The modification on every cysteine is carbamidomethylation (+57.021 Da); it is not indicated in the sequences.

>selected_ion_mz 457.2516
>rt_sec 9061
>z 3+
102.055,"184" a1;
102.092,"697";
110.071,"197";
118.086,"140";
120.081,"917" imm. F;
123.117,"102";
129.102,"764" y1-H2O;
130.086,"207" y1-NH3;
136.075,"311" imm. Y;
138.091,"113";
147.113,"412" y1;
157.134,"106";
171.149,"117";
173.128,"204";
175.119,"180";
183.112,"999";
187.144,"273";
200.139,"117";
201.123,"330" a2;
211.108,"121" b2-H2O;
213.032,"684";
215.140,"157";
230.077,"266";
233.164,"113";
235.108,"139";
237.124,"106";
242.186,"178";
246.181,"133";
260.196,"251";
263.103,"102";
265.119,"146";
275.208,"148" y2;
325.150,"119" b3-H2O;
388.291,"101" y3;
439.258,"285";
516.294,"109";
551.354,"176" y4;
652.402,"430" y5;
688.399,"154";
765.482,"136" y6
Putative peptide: EVNDFITYLKK [99%]
PTMs: none
Theoretical neutral mass: 1368.7289 Da
Precursor error: +3.0 ppm
Share of listed intensity explained: 42%
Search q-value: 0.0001
Protein match: Protein disulfide-isomerase (pdia7, Q6NXB9)
Protein positions: 463-473
Organism: Danio rerio
Precursor neutral mass: 1368.733 Da
Residues the ladder does not order: E1-F5

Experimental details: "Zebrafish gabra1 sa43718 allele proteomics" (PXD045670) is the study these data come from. organism=Danio rerio. Sample details: material: whole brain homogenate. The sample was digested using trypsin. The instrument was Q Exactive.